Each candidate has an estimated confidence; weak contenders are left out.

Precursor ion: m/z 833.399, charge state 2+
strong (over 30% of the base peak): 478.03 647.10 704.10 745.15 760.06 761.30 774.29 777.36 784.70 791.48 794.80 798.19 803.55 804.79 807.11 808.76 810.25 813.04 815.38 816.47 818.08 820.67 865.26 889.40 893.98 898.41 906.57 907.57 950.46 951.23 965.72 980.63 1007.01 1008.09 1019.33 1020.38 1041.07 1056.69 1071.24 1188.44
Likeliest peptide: TSDETLLEDAIEVCK - 0.45 or something unlisted - 0.55
Precursor neutral mass: 1664.783 Da
Labelled peaks:
1019.33 → y9
1020.38 → y9 M+1
478.03 → y4
1188.44 → b11
889.40 → b8
777.36 → y7
647.10 → b6

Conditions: Protein digestion was performed with trypsin. Fragment ions were generated by CID. Fragment m/z values are accurate only to about 0.5.